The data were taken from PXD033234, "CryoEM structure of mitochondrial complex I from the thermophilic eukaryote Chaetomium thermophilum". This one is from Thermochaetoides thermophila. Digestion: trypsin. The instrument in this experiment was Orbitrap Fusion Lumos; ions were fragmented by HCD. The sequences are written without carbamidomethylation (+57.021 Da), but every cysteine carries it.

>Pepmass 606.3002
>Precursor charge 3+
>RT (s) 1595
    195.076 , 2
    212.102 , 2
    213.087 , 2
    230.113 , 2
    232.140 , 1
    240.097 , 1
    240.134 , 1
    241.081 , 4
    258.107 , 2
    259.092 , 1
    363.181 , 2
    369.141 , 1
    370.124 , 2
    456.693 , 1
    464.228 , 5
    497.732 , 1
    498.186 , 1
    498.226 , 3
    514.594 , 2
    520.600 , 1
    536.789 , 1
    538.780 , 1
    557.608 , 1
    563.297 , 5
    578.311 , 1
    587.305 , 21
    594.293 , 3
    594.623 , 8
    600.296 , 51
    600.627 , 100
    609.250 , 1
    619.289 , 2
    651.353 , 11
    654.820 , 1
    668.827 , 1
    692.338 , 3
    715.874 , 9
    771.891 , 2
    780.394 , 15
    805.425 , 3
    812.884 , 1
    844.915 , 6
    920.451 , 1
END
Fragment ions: 230.113 a2, 232.140 y2, 240.097 b2-H2O, 241.081 b2-NH3, 258.107 b2, 259.092 int(EE), 363.181 y3, 369.141 b3-H2O, 370.124 b3-NH3, 464.228 y4, 497.732 b8-H2O²⁺, 498.186 b4-H2O, 498.226 b8-NH3²⁺, 520.600 y13³⁺, 538.780 y9²⁺, 563.297 y5, 587.305 y10²⁺, 600.296 prec-H2O³⁺, 600.627 prec-NH3³⁺, 619.289 b10-NH3²⁺, 651.353 y11²⁺, 668.827 b11-NH3²⁺, 692.338 y6, 715.874 y12²⁺, 780.394 y13²⁺, 805.425 y7, 812.884 b14-H2O²⁺, 844.915 y14²⁺, 920.451 y8
First choice: QEEEKPRDIEVTMGR, almost certain, 99%
Formula: C74H125N23O28S
Calculated monoisotopic mass: 1815.8785 Da
Precursor error: +0.1 ppm
Matched intensity: 90%
Source protein: Mmc1 C-terminal domain-containing protein (CTHT_0065250, G0SG69)
Measured neutral mass: 1815.879 Da
Stretches of unproven order: G14-R15